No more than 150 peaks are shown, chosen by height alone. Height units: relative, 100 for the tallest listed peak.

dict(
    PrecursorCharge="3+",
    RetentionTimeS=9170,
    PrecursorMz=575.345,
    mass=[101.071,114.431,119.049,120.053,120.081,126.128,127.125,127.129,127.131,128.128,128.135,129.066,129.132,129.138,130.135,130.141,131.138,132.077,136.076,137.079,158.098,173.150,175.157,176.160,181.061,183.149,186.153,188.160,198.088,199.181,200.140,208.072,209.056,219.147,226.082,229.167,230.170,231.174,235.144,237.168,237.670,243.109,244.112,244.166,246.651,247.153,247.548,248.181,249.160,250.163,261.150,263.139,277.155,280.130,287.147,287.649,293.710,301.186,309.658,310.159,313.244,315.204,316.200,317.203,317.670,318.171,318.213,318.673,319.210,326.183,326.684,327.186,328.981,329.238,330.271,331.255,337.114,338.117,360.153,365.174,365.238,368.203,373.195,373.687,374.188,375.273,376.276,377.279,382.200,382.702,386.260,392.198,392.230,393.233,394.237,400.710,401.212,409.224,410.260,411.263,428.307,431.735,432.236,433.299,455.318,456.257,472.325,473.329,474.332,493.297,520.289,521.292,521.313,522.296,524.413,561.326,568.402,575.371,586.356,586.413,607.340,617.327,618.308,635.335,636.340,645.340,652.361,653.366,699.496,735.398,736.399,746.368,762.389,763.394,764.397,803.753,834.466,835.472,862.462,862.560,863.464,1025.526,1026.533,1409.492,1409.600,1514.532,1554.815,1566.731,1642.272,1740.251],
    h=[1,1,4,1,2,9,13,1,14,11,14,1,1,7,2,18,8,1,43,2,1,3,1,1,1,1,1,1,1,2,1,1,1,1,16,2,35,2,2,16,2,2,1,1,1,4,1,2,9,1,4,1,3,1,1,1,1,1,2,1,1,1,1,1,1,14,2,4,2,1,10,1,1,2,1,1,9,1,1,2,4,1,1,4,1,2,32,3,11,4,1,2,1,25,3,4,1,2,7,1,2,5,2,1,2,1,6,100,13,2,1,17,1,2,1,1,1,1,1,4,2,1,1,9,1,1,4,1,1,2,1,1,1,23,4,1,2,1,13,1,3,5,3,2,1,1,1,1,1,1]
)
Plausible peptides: {"[+229.1629]-YQNQVYLLPK[+229.1629]": "99%"}
Mods: a TMT 6/10/11-plex tag on the N-terminus and a TMT 6/10/11-plex tag on K10
Calculated monoisotopic mass: 1723.0074 Da
Bonds covered: 9 of 9
Fragment ions:
ion	m/z
y1	376.276
y2	473.329
y2²⁺	237.168
y3	586.413
y3²⁺	293.710
y4	699.496
y5	862.560
b1	393.233
b2	521.292
b3	635.335
b4	763.394
b5	862.462
b6	1025.526
y2-H2O	455.318
y3-H2O	568.402
b3-H2O	617.327
b3-NH3	618.308
b4-NH3	746.368
a1	365.238
a2	493.297
a3	607.340
a4	735.398
a5	834.466
int. VY-CO	235.144
int. QN	243.109
int. YL-CO	249.160
int. VY	263.139
int. YL	277.155
Imm-Q	101.071
Imm-Y	136.076
cleaved tag	230.170
reporter	126.128
reporter	127.125
reporter	127.129
reporter	127.131
reporter	128.128
reporter	128.135
reporter	129.132
reporter	129.138
reporter	130.135
reporter	130.141
reporter	131.138
Imm-Y 13C	137.079
cleaved tag 13C	231.174
y2²⁺ 13C	237.670
int. QN 13C	244.112
int. YL-CO 13C	250.163
y1 13C	377.279
b1 13C	394.237
y2 13C	474.332
b2 13C	522.296
b3 13C	636.340
a4 13C	736.399
b4 13C	764.397
a5 13C	835.472
b5 13C	863.464
b6 13C	1026.533

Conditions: Sample source (organism): Emiliania huxleyi. Protease used: trypsin. The spectra come from Q Exactive HF, and fragmentation was by HCD.